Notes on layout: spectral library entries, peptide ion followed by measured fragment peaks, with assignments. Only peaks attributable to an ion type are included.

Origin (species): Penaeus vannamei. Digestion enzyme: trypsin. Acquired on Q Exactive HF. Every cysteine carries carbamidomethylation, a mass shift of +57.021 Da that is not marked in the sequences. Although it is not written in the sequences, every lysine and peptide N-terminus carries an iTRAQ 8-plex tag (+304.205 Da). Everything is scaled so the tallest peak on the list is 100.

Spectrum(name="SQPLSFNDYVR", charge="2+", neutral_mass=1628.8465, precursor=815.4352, moz=np.array([136.08,175.12,392.24,420.23,437.25,492.31,502.29,520.30,813.40,900.42,1013.50,1093.53,1110.56,1193.60,1221.59,1238.61]), intensity=np.array([80,98,64,15,98,20,36,73,16,23,13,14,100,20,18,24]), annotation=["imm Y","y1","b1","y3-NH3","y3","a2","b2-H2O","b2","y6","y7","y8","y9-NH3","y9","b8","y10-NH3","y10"])
Confidence: almost certain, 99%

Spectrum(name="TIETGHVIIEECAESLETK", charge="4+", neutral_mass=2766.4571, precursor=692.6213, moz=np.array([102.06,110.07,133.04,173.13,201.09,201.12,215.14,243.13,305.21,451.31,472.26,521.79,552.36,578.33,634.88,663.40,681.41,699.40,763.92,794.49,806.45,843.94,881.52,943.50,978.48,1042.57,1155.65]), intensity=np.array([29,42,27,18,13,14,7,11,27,100,41,61,62,71,40,18,44,46,44,11,8,18,13,10,13,12,10]), annotation=["imm E","imm H","imm C(cam)","SL-CO internal","AE internal","SL internal","IE-CO internal","IE internal","tag ion","y1","b6++","b7++","y2","b8++","b9++","y3-H2O","y3","b10++","b11++","y4","b5","b12++","y5","b6","b15-H2O++","b7","b8"])
Confidence: almost certain, 98%

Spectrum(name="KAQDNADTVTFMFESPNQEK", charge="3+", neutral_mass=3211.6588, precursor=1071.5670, moz=np.array([305.21,451.31,460.26,526.32,580.36,583.34,676.37,717.89,726.90,737.51,767.43,776.43,817.95,826.95,891.49,900.49,901.51,919.51,966.01,1006.55,1051.64,1135.58,1282.65,1413.70]), intensity=np.array([35,88,19,33,18,16,88,46,55,18,30,35,100,42,41,25,12,61,15,42,12,19,23,11]), annotation=["tag ion","y1","y5++","b4++","y2","b5++","b7++","b8-H2O++","b8++","b1","b9-H2O++","b9++","b10-H2O++","b10++","b11-H2O++","b11++","y5-H2O","y5","b12++","y6","b4","y7","y8","y9"])
Confidence: almost certain, 99%

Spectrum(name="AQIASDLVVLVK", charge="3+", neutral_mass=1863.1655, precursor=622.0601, moz=np.array([101.07,376.25,451.31,504.30,550.38,617.39,663.47,688.43,762.53,890.48,1003.57,1102.63]), intensity=np.array([8,14,100,29,66,27,36,18,23,91,54,28]), annotation=["imm Q","b1","y1","b2","y2","b3","y3","b4","y4","b6","b7","b8"])
Confidence: almost certain, 99%

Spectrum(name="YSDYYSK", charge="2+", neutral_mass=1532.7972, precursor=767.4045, moz=np.array([136.08,440.28,451.31,468.27,538.35,555.31,670.33,701.41,833.40,864.48,996.47,1066.54]), intensity=np.array([49,40,100,96,57,21,94,29,42,40,29,36]), annotation=["imm Y","a1","y1","b1","y2","b2","b3","y3","b4","y4","b5","y6"])
Confidence: almost certain, 99%